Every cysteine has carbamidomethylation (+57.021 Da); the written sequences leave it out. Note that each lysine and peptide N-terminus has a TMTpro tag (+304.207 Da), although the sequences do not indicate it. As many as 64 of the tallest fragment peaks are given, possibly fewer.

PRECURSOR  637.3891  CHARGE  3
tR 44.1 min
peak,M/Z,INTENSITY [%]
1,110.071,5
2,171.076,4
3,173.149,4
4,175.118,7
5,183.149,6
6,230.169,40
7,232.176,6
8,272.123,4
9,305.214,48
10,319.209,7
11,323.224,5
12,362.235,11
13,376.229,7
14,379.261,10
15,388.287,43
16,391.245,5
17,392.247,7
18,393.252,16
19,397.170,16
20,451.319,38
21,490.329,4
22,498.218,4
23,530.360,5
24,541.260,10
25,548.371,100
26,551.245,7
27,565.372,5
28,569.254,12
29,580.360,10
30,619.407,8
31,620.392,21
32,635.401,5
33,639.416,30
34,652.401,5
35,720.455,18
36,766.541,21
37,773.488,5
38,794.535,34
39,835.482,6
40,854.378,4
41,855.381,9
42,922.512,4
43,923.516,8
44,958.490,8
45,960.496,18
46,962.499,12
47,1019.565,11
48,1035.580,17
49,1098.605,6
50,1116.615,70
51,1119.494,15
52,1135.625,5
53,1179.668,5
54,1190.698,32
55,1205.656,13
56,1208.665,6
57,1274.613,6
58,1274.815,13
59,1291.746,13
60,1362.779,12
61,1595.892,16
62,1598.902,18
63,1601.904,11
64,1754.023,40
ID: GKPPSDTAPK
ID confidence: very strong
Theoretical neutral mass: 1909.1454 Da | Mass error: +0.0 ppm | Matched intensity: 48% | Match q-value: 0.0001 | Protein's organism: Mus musculus | Neutral mass: 1909.145 Da
Ions assigned:
305.214: intact tag
362.235: b1
397.170: internal-PPSD
451.319: y1
498.218: internal-PPSDT
530.360: y2-H2O
548.371: y2
569.254: internal-PPSDTA
619.407: y3
720.455: y4
766.541: a2
794.535: b2
835.482: y5
922.512: y6
1019.565: y7
1098.605: y8-H2O
1116.615: y8
1190.698: b6
1291.746: b7
1362.779: b8

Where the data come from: The origin of the sample is Mus musculus. Experimental condition: material: chondrocytes; extract: total protein (unenriched); fraction: 11. Digestion enzyme: trypsin. Instrument for these spectra: Orbitrap Fusion Lumos.